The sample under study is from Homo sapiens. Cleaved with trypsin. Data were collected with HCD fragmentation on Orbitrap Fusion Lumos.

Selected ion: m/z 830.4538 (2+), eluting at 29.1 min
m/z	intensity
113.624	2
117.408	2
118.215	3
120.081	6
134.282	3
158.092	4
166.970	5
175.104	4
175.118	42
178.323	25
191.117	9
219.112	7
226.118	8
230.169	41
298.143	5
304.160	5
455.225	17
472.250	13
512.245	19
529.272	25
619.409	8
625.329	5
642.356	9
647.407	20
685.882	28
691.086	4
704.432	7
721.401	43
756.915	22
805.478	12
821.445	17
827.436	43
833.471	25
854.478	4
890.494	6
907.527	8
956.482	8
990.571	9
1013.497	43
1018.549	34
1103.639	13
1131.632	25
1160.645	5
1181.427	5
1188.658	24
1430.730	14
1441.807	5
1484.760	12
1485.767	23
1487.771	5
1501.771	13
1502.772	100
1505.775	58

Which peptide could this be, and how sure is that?
FAAK[TMT6plex]GEGQLGPAER, near certain, 99%

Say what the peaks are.
* 175.118 = y1
* 304.160 = y2
* 472.250 = y4
* 529.272 = y5
* 642.356 = y6
* 827.436 = y8
* 956.482 = y9
* 1013.497 = y10
* 685.882 = y11++
* 1441.807 = y12
* 721.401 = y12++
* 756.915 = y13++
* 219.112 = b2
* 647.407 = b4
* 704.432 = b5
* 833.471 = b6
* 890.494 = b7
* 1018.549 = b8
* 1131.632 = b9
* 1188.658 = b10
* 158.092 = y1-NH3
* 455.225 = y4-NH3
* 512.245 = y5-NH3
* 625.329 = y6-NH3
* 191.117 = a2
* 619.409 = a4
* 805.478 = a6
* 1103.639 = a9
* 821.445 = parent-H2O++
* 226.118 = int. GPA
* 120.081 = imm. F
* 230.169 = intact tag

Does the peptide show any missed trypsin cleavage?
Yes, 1; the enzyme did not cut after K4.

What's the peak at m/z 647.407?
The ion observed at m/z 647.407 is b4. It represents the first 4 residues (FAAK), charge 1+.